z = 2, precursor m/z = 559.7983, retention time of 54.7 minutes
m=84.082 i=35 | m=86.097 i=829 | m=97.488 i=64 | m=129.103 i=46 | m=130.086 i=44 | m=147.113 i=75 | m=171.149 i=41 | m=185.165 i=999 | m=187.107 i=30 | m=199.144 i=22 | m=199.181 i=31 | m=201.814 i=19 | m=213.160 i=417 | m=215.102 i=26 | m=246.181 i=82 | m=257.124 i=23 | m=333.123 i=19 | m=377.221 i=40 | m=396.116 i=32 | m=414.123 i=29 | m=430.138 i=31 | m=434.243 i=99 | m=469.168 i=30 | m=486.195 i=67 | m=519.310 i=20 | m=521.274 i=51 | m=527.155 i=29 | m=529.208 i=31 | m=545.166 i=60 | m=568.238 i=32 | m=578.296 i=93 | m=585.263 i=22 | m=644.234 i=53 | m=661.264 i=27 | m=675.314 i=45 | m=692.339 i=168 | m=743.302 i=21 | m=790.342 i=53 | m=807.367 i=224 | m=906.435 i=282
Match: LVVDNGSGMVK
Certainty: secure
Elemental formula: C47H83N13O16S
Calculated mass: 1117.5801 Da
Error: +1.7 ppm
Intensity explained: 86%
Cleavages seen: 9 of 10
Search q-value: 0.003
Measured neutral mass: 1117.582 Da
Order taken from the database: L1-V2
Fragment matches:
m/z 185.165: a2
m/z 86.097: imm. L/I
m/z 213.160: b2
m/z 906.435: y9
m/z 807.367: y8
m/z 692.339: y7
m/z 434.243: y4
m/z 578.296: y6
m/z 246.181: y2
m/z 147.113: y1
m/z 790.342: y8-17
m/z 521.274: y5
m/z 129.103: y1-18
m/z 675.314: y7-17
m/z 130.086: y1-17
m/z 171.149: internal-VV-28
m/z 377.221: y3
m/z 84.082: imm. K-17
m/z 187.107: internal-VD-28
m/z 215.102: internal-VD
m/z 199.144: internal-VV
m/z 333.123: internal-GSGM

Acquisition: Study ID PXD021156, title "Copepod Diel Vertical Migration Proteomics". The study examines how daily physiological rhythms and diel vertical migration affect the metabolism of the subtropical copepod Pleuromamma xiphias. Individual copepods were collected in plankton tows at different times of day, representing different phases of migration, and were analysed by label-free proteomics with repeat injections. Conditions of this sample: organism: Pleuromamma xiphias; material: whole body (single copepod); setting: open ocean, subtropical Atlantic, plankton tow. The proteins had been digested by trypsin. Instrument used: Q Exactive. Fragmentation used: HCD.